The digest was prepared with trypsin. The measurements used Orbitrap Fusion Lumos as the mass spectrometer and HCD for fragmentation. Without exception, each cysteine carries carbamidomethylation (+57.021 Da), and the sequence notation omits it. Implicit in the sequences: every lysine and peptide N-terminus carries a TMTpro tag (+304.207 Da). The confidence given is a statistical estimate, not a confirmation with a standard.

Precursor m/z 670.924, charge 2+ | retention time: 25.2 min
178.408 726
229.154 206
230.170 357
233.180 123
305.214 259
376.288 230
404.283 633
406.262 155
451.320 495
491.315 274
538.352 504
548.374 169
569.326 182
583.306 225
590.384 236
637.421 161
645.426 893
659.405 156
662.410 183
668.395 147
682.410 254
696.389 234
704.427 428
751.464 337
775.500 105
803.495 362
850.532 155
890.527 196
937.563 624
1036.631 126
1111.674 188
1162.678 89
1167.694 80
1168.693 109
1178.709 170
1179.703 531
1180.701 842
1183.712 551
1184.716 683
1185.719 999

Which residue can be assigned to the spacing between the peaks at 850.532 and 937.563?
The gap is 87.031, which matches serine (S), residue mass 87.032.

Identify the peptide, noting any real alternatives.
VSVNVSK - high

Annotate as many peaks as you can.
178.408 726 ?
229.154 206 ?
230.170 357 ?
233.180 123 ?
305.214 259 tag ion
376.288 230 a1+
404.283 633 b1+
406.262 155 ?
451.320 495 y1+
491.315 274 b2+
538.352 504 y2+
548.374 169 ?
569.326 182 ?
583.306 225 ?
590.384 236 b3+
637.421 161 y3+
645.426 893 ?
659.405 156 ?
662.410 183 prec-NH3++
668.395 147 ?
682.410 254 ?
696.389 234 ?
704.427 428 b4+
751.464 337 y4+
775.500 105 a5+
803.495 362 b5+
850.532 155 y5+
890.527 196 b6+
937.563 624 y6+
1036.631 126 ?
1111.674 188 ?
1162.678 89 ?
1167.694 80 ?
1168.693 109 ?
1178.709 170 ?
1179.703 531 ?
1180.701 842 ?
1183.712 551 ?
1184.716 683 ?
1185.719 999 ?

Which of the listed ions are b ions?
b1, b2, b3, b4, b5 and b6.

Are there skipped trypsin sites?
None were missed.

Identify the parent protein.
tRNA-splicing endonuclease subunit Sen2 (TSEN2, Q8NCE0), residues 410 to 416.